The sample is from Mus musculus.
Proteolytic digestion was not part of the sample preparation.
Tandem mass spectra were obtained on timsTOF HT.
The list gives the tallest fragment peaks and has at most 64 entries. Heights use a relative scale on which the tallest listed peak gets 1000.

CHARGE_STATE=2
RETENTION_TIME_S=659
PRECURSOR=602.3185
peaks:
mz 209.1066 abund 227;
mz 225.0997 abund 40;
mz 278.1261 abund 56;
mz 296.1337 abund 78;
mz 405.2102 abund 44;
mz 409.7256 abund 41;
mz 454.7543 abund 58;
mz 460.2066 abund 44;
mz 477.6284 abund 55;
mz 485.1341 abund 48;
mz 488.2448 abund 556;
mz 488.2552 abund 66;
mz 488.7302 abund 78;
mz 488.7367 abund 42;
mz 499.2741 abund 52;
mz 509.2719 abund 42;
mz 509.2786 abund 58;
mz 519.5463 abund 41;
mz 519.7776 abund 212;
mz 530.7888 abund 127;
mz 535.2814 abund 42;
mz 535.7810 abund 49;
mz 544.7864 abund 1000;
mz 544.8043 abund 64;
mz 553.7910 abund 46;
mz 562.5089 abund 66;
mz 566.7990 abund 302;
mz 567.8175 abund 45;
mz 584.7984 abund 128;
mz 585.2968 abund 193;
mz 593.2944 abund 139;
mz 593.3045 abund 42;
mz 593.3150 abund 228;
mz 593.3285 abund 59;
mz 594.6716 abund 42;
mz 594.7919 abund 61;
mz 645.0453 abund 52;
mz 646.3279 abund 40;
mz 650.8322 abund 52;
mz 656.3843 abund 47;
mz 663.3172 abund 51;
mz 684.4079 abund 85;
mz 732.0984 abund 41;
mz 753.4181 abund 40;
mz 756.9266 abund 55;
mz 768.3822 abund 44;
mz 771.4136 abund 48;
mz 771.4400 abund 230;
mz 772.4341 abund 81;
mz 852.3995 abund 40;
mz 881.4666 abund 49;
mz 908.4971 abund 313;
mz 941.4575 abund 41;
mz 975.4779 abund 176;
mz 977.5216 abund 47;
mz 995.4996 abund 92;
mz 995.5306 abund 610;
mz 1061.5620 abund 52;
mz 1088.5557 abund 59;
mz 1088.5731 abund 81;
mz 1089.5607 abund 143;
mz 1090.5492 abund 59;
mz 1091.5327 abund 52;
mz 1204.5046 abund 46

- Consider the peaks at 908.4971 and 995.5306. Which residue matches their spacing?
  Peak-to-peak difference 87.0335; matches serine (S), residue mass 87.0320.

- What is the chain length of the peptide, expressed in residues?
  It has 11 residues.

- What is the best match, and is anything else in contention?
  AHSHSARVELP
Confidence: secure
Other candidates: none in contention

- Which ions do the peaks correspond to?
  684.4079: y6 | 771.4400: y7 | 908.4971: y8 | 454.7543: y8^2+ | 995.5306: y9 | 566.7990: y10^2+ | 209.1066: b2 | 296.1337: b3 | 975.4779: b9 | 488.2448: b9^2+ | 1088.5557: b10 | 544.7864: b10^2+ | 753.4181: y7-18 | 977.5216: y9-18 | 278.1261: b3-18 | 535.7810: b10-18^2+ | 593.3150: parent-18^2+ | 225.0997: int(HS)

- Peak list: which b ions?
  b2, b3, b9 and b10.

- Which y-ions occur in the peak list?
  y6, y7, y8, y9 and y10.

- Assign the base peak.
  The ion observed at m/z 544.7864 is b10^2+. It represents the first 10 residues (AHSHSARVEL), charge 2+.